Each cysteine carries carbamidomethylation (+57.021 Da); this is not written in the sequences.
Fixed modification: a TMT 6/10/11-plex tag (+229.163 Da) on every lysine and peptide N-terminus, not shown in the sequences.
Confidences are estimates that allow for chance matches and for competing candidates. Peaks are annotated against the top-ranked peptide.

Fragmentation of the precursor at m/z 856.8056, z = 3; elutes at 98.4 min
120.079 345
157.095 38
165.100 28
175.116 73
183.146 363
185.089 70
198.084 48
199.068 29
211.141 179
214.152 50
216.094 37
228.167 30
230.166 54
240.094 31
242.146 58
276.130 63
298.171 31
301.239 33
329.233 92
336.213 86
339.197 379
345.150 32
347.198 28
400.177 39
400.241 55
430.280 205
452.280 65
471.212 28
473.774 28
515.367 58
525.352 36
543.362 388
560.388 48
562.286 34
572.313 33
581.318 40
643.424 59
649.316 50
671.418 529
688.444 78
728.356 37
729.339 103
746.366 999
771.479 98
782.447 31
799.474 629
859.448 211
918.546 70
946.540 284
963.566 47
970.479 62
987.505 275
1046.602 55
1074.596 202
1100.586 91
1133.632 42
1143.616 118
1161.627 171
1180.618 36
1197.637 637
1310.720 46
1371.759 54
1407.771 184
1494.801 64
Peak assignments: 746.366 -> y7, 1197.637 -> y11, 799.474 -> b5, 671.418 -> b4, 543.362 -> b3, 339.197 -> PIQ internal, 183.146 -> PL-CO internal, 120.079 -> imm. F, 946.540 -> b6, 987.505 -> y9, 859.448 -> y8, 430.280 -> b2, 1074.596 -> b7, 1407.771 -> y13, 211.141 -> PL internal, 1161.627 -> b8, 1143.616 -> b8-H2O, 729.339 -> y7-NH3, 771.479 -> a5, 329.233 -> b1, 1100.586 -> y10, 175.116 -> y1, 185.089 -> SP internal, 918.546 -> a6, 452.280 -> LPIQ internal, 1494.801 -> y14, 276.130 -> QF internal, 970.479 -> y9-NH3, 643.424 -> a4, 242.146 -> IQ internal, 515.367 -> a3, 1046.602 -> a7, 230.166 -> tag ion, 1371.759 -> b10, 649.316 -> y6, 214.152 -> IQ-CO internal, 198.084 -> QS-H2O internal, 1310.720 -> y12, 1133.632 -> a8, 400.177 -> PSSQ internal, 157.095 -> SP-CO internal, 728.356 -> y7-H2O, 216.094 -> QS internal, 525.352 -> b3-H2O, 1180.618 -> y11-NH3, 562.286 -> y5, 301.239 -> a1, 782.447 -> b5-NH3, 298.171 -> SPL internal, 347.198 -> y3, 471.212 -> PSSQA internal, 165.100 -> y3-H2O++
Rank 1: VTIQQFQSPLPIQIPSSQATR [high]
Modifications: only the fixed ones
Molecular formula: C112[13C]4H191N30[15N]O34
Theoretical neutral mass: 2567.4274 Da
Bonds covered: 18 of 20
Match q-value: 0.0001
Source protein: Leucine-rich repeat-containing protein 7 (Lrrc7, Q80TE7)
Species: Mus musculus
Measured neutral mass: 2567.395 Da

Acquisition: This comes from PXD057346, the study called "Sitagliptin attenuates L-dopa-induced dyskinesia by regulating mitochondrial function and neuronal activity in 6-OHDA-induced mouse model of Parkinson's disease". Sample organism: Mus musculus. Conditions of this sample: run type: fraction series; material: striatum; mixed conditions: vehicle + L-dopa and sitagliptin + L-dopa; fraction: fraction 01. Digestion: trypsin. These are HCD spectra acquired on Orbitrap Exploris 240.